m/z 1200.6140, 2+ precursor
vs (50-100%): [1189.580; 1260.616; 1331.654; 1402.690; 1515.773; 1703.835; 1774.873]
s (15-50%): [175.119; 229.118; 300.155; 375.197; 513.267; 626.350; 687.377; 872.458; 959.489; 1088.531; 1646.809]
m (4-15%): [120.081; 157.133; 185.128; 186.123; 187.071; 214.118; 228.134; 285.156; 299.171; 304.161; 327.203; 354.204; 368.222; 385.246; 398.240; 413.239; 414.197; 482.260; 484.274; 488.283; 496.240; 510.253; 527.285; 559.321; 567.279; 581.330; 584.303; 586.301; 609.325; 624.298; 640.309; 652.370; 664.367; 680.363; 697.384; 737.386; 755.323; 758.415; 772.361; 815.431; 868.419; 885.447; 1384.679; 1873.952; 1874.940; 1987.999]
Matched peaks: 157.133 internal AL-CO, 175.119 y1+, 185.128 internal AL, 186.123 internal NV-CO, 187.071 internal DA, 214.118 internal NV, 228.134 internal LN, 229.118 b2+, 285.156 internal NVA, 299.171 internal ALN, 300.155 b3+, 304.161 y2+, 327.203 internal LNV, 375.197 y3+, 385.246 a4+, 398.240 internal ALNV, 413.239 b4+, 414.197 internal DALN, 488.283 y4+, 510.253 b5-NH3+, 527.285 b5+, 559.321 y5+, 609.325 b6-NH3+, 626.350 b6+, 680.363 b7-NH3+, 687.377 y7+, 697.384 b7+, 737.386 b8-NH3+, 758.415 y8+, 815.431 y9+, 868.419 b9-NH3+, 872.458 y10+, 885.447 b9+, 959.489 y11+, 1088.531 y12+, 1189.580 y13+, 1260.616 y14+, 1331.654 y15+, 1384.679 y16-H2O+, 1402.690 y16+, 1515.773 y17+, 1646.809 y18+, 1703.835 y19+, 1774.873 y20+, 1873.952 y21+, 1987.999 y22+
Possible peptides:
1) LDALNVAGMLAAATESGGAGAALAER 0.99
Molecular formula: C100H170N30O36S
Monoisotopic mass: 2399.2115 Da
Error: +0.8 ppm
Share of listed intensity explained: 88%
Bond coverage: 23 of 25
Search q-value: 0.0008
Observed mass: 2399.213 Da
Order not fixed by the main ion series: L1-D2, G20-A21

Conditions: Organisms in this study: Spodoptera frugiperda and Trichoplusia ni. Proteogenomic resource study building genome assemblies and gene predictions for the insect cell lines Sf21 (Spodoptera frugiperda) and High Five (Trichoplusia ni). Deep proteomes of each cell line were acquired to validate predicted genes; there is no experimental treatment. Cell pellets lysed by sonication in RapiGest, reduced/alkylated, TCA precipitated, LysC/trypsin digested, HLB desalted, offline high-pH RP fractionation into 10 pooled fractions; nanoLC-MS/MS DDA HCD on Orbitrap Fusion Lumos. Sample details: strain: Sf21; material: cells; extract: tryptic peptides, high pH reversed-phase prefractionated; method: MaxQuant Andromeda peak list, HCD FTMS. The digestion used trypsin. Multiply charged fragments may be listed at their singly charged m/z, since the data were charge-deconvoluted.